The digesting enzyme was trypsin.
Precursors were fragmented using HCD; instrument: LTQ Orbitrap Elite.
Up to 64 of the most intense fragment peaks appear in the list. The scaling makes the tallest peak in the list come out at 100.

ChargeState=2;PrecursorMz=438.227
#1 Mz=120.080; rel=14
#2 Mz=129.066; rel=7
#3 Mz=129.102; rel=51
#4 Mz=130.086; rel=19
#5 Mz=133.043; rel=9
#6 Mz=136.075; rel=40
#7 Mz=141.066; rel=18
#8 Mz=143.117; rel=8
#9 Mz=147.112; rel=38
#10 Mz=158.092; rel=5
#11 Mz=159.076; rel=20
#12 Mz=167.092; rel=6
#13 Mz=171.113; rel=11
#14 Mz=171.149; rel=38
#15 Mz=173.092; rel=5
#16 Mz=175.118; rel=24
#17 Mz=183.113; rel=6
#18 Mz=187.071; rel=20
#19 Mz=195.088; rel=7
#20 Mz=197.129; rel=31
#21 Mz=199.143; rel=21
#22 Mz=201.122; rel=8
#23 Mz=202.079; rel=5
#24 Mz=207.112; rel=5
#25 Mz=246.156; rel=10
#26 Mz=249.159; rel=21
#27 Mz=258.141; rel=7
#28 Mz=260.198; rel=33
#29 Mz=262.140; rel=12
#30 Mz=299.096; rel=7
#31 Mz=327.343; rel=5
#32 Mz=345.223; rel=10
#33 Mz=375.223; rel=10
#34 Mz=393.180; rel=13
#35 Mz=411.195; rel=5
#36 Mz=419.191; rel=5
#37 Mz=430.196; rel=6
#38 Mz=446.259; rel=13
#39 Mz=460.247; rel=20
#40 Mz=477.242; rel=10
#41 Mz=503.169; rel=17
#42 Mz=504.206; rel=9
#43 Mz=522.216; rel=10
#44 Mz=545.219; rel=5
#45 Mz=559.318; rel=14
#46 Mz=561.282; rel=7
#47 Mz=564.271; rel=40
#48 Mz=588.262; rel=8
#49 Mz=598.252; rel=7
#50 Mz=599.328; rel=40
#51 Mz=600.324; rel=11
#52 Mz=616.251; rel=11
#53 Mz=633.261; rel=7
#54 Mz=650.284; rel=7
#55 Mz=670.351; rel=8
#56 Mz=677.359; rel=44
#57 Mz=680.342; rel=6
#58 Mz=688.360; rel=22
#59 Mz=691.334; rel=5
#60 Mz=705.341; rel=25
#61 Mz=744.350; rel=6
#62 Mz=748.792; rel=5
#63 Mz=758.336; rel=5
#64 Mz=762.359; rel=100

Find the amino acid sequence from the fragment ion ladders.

Precursor: m/z 438.227; charge: 2+; neutral mass: 874.439 Da.

y ions: C-terminus first, starting mass water plus a proton (19.018):
y1 147.112: +128.094 = K
y2 260.198: +113.086 = L/I
y3 375.223: +115.025 = D
y4 446.259: +71.036 = A
y5 561.282: +115.023 = D
y7 705.341: +144.059 = perhaps G + S (order unknown)
y8 762.359: +57.018 = G
From: last y ion; to: whole peptide (MH+); difference: 113.09 = L/I

b series read N-terminus first; origin at a proton (1.007):
b2 171.113: +170.106 = perhaps A + V, or G + L/I (order unknown)
b? 430.196: +259.083 = perhaps C(+57.02) + V, or M + Q (order unknown)
b? 616.251: +186.055 = perhaps A + D, or E + G (order unknown)
Step from the last b ion to MH+ less water: 241.19 = perhaps K + L/I (order unknown)

What the steps support is LG[144.059]DADLK; they leave the rest open. L = Leu or Ile.

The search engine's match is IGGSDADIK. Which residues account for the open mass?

144.059 Da is GS, whose residues add up to 144.053.
Whole peptide: calculated 874.440 Da, measured 874.439.

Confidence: 0.99
Ion assignments: 762.359 [y_8], 129.102 [y_1-H2O], 147.112 [y_1], 260.198 [y_2], 705.341 [y_7], 130.086 [y_1-NH3], 446.259 [y_4], 171.113 [b_2], 616.251 [b_7], 375.223 [y_3], 143.117 [a_2], 588.262 [a_7], 598.252 [b_7-H2O], 561.282 [y_5], 430.196 [b_5], 744.350 [y_8-H2O]